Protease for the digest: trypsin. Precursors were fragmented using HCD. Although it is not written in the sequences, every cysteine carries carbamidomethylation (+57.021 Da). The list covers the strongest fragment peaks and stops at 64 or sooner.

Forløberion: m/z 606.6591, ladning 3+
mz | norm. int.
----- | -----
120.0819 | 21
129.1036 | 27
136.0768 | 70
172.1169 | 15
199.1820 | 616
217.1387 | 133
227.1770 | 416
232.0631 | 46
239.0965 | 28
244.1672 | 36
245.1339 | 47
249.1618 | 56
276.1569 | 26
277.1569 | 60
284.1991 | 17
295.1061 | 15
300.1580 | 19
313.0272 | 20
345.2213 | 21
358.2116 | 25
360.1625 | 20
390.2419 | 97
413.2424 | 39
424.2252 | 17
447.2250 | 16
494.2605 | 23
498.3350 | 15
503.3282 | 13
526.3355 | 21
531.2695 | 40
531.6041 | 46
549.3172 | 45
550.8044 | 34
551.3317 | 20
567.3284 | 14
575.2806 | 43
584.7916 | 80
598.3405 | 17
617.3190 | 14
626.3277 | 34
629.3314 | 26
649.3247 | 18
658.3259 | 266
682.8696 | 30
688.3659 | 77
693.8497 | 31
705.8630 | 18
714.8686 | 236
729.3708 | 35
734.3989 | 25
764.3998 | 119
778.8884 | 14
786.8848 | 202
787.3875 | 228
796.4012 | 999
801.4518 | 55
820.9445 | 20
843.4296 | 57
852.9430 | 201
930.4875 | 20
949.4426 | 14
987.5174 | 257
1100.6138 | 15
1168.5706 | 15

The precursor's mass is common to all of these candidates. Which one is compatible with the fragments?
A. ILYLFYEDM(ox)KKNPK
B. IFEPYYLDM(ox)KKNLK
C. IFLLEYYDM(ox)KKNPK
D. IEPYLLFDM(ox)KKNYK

A, namely ILYLFYEDM(ox)KKNPK. The counts of b and y ions that match are 11 for A, 2 for B, 3 for C and 2 for D.

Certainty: secure, 99%
Labelled peaks: y12^2 at 796.40, a2 at 199.18, b2 at 227.18, y10^2 at 658.33, y11^2 at 714.87, y13^2 at 852.94, y12-64^2 at 764.40, b3 at 390.24, y9^2 at 584.79, immonium Y at 136.08, int LY at 277.16, int LY-28 at 249.16, y12^3 isotope at 531.60, y12^3 at 531.27, y2 at 244.17, y10-64^2 at 626.33, y11-64^2 at 682.87, y1-18 at 129.10, y3 at 358.21, immonium F at 120.08, y13-64^2 at 820.94, y10-18^2 at 649.32, y11-18^2 at 705.86, int YLF at 424.23, y9 at 1168.57, b4 at 503.33